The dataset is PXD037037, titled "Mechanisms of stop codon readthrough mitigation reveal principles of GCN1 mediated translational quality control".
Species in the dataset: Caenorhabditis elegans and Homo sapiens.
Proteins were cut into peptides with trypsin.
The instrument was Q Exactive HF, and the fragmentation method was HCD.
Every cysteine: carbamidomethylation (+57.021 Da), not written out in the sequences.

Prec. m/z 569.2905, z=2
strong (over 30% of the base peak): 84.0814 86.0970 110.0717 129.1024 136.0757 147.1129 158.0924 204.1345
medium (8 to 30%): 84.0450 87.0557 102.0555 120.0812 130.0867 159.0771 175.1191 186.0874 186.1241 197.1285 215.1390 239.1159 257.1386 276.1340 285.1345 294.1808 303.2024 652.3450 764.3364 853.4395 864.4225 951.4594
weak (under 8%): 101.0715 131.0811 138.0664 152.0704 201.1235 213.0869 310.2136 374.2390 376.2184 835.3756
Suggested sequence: HFGSTAYAVGK, 0.99
Calculated mass: 1136.5615 Da
Error: +4.4 ppm
Matched intensity: 59%
Bonds covered: 5 of 10
Measured neutral mass: 1136.566 Da
Order taken from the database: H1-F2, G3-Y7
Fragment annotation: immonium K-NH3 = 84.0814, immonium H = 110.0717, immonium F = 120.0812, y1-H2O = 129.1024, y1-NH3 = 130.0867, immonium Y = 136.0757, y1 = 147.1129, y2-H2O = 186.1241, y2 = 204.1345, a2 = 257.1386, b2 = 285.1345, y3 = 303.2024, y4 = 374.2390, b7 = 764.3364, b8 = 835.3756, y9 = 853.4395